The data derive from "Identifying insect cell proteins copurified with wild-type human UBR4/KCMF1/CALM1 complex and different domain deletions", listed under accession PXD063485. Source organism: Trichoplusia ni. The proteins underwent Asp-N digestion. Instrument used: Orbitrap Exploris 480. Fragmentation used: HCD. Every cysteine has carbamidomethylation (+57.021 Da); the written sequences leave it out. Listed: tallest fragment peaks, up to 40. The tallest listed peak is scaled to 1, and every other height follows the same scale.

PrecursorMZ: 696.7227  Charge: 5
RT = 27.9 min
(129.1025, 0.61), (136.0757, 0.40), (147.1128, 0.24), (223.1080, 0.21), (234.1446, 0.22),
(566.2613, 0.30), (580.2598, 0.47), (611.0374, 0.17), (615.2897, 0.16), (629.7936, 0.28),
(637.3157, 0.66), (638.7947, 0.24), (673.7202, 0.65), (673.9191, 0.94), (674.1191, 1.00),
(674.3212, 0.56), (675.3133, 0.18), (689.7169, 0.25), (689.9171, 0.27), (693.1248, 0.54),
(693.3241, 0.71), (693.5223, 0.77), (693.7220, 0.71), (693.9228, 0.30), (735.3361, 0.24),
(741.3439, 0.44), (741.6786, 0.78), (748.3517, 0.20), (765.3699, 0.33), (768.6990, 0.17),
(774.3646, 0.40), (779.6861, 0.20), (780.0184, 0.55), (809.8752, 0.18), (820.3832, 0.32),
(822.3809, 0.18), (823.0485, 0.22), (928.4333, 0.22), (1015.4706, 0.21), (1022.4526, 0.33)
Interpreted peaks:
- y1 +K, 147.1128
- y2 +S, 234.1446
- y6, 637.3157
- y7 +Q, 765.3699
- y8 +Y, 928.4333
- y9 +S, 1015.4706
- y21^3+, 774.3646
- y29^5+, 673.7202
- b8, 1022.4526
- b9^2+ +H, 580.2598
- b10^2+ +V, 629.7936
- b19^3+, 741.3439
- b20^3+ +D, 779.6861
- b21^3+ +K, 822.3809
- y1-18, 129.1025
- y7-17, 748.3517
- precursor-18^5+, 693.1248
- precursor-17^5+, 693.3241
- immonium Y, 136.0757
- y29^5+ M+1, 673.9191
- y29^5+ M+2, 674.1191
- y29^5+ M+3, 674.3212
- precursor-17^5+ M+1, 693.5223
- precursor-17^5+ M+2, 693.7220
- precursor-17^5+ M+3, 693.9228
- b19^3+ M+1, 741.6786
- b20^3+ M+1, 780.0184
Interpretation: DQRYTTQEHVTSDRQTSSTDKSYQTQSSSK
Estimated confidence: highly likely, 90%
Chemical formula: C140H223N45O59
Monoisotopic mass: 3478.5833 Da
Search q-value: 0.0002
Taxon: Trichoplusia ni
Stretches of unproven order: Q2-E8, T11-T19, T25-S28